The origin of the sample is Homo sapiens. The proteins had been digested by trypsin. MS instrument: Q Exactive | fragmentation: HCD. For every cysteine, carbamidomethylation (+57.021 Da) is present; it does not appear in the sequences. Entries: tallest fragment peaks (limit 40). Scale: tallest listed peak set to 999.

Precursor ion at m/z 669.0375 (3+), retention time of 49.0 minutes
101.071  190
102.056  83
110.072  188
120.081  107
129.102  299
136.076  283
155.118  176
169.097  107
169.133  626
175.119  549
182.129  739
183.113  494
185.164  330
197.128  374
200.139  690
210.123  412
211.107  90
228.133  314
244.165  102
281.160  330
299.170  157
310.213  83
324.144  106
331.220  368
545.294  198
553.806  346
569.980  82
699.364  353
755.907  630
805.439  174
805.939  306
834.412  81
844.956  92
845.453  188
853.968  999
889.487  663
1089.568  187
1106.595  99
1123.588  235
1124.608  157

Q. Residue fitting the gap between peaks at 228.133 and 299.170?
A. Gap of 71.037 observed, consistent with residue mass 71.037 for alanine (A).

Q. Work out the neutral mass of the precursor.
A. It comes to 2004.091 Da, via (m/z − 1.00728) × 3.

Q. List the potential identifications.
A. QVAPVLYQPHLEALDRR [secure, 99%]

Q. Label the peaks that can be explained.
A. a1 at 101.071; imm E at 102.056; imm H at 110.072; imm Y at 136.076; AP internal at 169.097; PV-28 internal at 169.133; y1 at 175.119; PV internal at 197.128; a2 at 200.139; b2-18 at 210.123; b2-17 at 211.107; b2 at 228.133; b3-18 at 281.160; b3 at 299.170; PVL internal at 310.213; y2 at 331.220; y9-17^2 at 545.294; y9^2 at 553.806; y11^2 at 699.364; y12^2 at 755.907; y13^2 at 805.439; y13^2 isotope at 805.939; y14-18^2 at 844.956; y14-17^2 at 845.453; y14^2 at 853.968; y15^2 at 889.487; y9-17 at 1089.568; y9 at 1106.595